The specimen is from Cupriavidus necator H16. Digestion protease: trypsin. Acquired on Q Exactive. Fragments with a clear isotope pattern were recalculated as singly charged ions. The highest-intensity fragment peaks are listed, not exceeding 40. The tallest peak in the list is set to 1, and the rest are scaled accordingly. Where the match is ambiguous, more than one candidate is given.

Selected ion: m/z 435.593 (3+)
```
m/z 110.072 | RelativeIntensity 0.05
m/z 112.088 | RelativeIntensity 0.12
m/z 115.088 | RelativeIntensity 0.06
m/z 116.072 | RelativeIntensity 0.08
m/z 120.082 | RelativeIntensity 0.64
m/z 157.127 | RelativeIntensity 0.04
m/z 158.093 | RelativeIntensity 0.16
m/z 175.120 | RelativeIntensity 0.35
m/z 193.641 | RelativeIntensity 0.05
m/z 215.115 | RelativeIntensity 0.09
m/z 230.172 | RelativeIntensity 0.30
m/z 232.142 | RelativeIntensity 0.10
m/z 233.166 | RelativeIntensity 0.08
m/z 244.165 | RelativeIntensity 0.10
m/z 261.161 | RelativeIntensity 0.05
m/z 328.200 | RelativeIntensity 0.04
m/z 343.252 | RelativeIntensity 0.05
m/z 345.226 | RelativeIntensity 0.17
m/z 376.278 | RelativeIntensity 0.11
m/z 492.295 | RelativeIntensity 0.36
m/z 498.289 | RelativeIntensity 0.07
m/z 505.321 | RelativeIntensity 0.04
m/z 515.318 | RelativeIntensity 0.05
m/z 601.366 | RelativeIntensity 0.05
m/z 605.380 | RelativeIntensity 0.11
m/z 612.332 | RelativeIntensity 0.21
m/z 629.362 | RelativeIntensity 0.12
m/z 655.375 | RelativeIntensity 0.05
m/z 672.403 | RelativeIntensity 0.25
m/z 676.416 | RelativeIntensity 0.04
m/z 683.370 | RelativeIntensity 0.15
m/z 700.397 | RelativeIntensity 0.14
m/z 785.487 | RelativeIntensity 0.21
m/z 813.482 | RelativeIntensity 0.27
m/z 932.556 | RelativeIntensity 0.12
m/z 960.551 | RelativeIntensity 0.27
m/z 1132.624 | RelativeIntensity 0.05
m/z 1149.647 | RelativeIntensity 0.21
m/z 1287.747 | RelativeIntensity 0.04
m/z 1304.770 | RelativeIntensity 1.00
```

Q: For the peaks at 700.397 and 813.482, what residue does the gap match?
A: The gap is 113.085, which matches leucine or isoleucine (L/I), residue mass 113.084.

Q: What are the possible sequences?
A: [TMT6plex]-RENALFLGR
How sure: 0.99

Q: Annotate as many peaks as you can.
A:
112.088: Imm-R-NH3
120.082: Imm-F
158.093: y(1)-NH3
175.120: y(1)
193.641: b(1)++
215.115: y(2)-NH3
230.172: whole tag
232.142: y(2)
233.166: int(LF-CO)
261.161: int(LF)
328.200: y(3)-NH3
345.226: y(3)
492.295: y(4)
498.289: b(2)-NH3
515.318: b(2)
601.366: a(3)
605.380: y(5)
612.332: b(3)-NH3
629.362: b(3)
672.403: a(4)
676.416: y(6)
683.370: b(4)-NH3
700.397: b(4)
785.487: a(5)
813.482: b(5)
932.556: a(6)
960.551: b(6)
1304.770: prec

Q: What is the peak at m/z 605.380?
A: The peak at m/z 605.380 belongs to y(5), i.e. the last 5 residues (LFLGR), charge 1+.

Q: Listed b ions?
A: b1, b2, b3, b4, b5 and b6.

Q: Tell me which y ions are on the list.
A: y1, y2, y3, y4, y5 and y6.